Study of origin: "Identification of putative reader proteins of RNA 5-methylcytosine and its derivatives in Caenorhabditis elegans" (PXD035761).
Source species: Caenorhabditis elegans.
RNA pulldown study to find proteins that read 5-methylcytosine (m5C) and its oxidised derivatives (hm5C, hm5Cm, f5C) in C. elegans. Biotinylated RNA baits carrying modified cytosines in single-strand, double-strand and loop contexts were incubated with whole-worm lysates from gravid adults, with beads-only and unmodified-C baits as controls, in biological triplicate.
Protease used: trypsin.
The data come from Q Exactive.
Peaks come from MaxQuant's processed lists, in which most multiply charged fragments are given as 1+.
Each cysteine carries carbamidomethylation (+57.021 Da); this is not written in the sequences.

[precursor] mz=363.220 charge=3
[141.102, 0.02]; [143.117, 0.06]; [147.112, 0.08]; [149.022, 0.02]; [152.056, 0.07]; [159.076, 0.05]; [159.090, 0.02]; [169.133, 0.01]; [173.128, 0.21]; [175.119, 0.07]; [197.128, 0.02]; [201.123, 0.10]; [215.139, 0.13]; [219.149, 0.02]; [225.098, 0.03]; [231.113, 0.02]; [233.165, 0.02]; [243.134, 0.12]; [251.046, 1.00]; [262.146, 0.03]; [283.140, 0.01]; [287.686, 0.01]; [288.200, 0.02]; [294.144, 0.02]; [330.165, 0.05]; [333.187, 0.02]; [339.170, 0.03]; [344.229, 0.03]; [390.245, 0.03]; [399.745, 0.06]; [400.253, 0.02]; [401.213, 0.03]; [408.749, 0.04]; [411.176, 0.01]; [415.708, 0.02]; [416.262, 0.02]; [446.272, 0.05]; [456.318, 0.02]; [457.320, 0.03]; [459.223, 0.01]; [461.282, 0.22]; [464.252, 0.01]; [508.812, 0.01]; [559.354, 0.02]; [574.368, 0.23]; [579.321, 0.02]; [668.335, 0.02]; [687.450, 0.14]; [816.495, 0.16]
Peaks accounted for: {"y(1) +K": 147.112, "y(3) +SR": 390.245, "y(4) +A": 461.282, "y(5) +L": 574.368, "y(5)++": 287.686, "y(6) +I": 687.450, "y(6)++": 344.229, "y(7) +E": 816.495, "y(7)++": 408.749, "y(9)++ +SI": 508.812, "b(2) +AS": 159.076, "y(7)-H2O++": 399.745, "int. SIE": 330.165}
Sequences that fit:
1. ASIEILASRK [99%]
Mods: none
Explained intensity: 32%
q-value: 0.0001
Taxon: Caenorhabditis elegans
Precursor neutral mass: 1086.638 Da
Order taken from the database: S8-R9